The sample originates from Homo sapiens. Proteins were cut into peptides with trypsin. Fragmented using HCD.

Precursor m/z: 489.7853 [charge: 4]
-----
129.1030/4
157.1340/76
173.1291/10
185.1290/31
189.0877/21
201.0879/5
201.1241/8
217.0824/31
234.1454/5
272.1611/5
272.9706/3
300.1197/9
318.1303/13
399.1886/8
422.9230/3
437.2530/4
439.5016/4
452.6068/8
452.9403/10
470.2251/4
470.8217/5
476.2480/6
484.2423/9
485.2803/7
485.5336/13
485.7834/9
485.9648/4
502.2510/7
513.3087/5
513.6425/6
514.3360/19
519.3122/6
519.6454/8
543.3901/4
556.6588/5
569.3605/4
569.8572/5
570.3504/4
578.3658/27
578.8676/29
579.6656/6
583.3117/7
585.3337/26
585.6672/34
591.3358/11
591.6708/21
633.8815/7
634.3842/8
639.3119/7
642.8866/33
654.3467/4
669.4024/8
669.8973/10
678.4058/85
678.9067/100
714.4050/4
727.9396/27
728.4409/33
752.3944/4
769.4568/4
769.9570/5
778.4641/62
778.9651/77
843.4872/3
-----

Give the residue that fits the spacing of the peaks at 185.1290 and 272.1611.
Measured gap 87.0321 versus residue mass 87.0320: a match to serine (S).

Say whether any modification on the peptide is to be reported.
No modifications to list.

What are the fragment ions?
- y2 +SK, 234.1454
- y8²⁺, 470.8217
- y9²⁺ +S, 514.3360
- y10²⁺ +Q, 578.3658
- y11²⁺ +E, 642.8866
- y12²⁺ +A, 678.4058
- y12³⁺, 452.6068
- y13²⁺ +V, 727.9396
- y14²⁺ +T, 778.4641
- y14³⁺, 519.3122
- y16³⁺ +SE, 591.3358
- b2 +AL, 185.1290
- b3 +S, 272.1611
- b5 +ET, 502.2510
- y1-H2O, 129.1030
- y10-H2O²⁺, 569.3605
- y10-NH3²⁺, 569.8572
- y11-H2O²⁺, 633.8815
- y12-H2O²⁺, 669.4024
- y12-NH3²⁺, 669.8973
- y14-H2O²⁺, 769.4568
- y14-NH3²⁺, 769.9570
- b5-H2O, 484.2423
- b6-H2O, 583.3117
- b7-H2O, 654.3467
- a2, 157.1340
- precursor-H2O⁴⁺, 485.2803
- int(LS-CO), 173.1291
- int(SE-CO), 189.0877
- int(AE), 201.0879
- int(LS), 201.1241
- int(SE), 217.0824
- int(SET-H2O), 300.1197
- int(SET), 318.1303
- y12³⁺ iso1, 452.9403
- precursor-H2O⁴⁺ iso1, 485.5336
- precursor-H2O⁴⁺ iso2, 485.7834
- y14³⁺ iso1, 519.6454
- y10²⁺ iso1, 578.8676
- y16³⁺ iso1, 591.6708
- y11-H2O²⁺ iso1, 634.3842
- y12²⁺ iso1, 678.9067
- y13²⁺ iso1, 728.4409
- y14²⁺ iso1, 778.9651

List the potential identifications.
ALSETVAEQSVRPLKLSK
Confidence: confident
Competing matches: none close

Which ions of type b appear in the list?
b2, b3 and b5.

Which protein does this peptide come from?
Volume-regulated anion channel subunit LRRC8B (LRRC8B, Q6P9F7), residues 168 to 185.

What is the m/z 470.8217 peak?
That's y8²⁺ at m/z 470.8217, in other words the last 8 residues (VRPLKLSK), charge 2+.

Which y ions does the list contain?
y2, y8, y9, y10, y11, y12, y13, y14 and y16.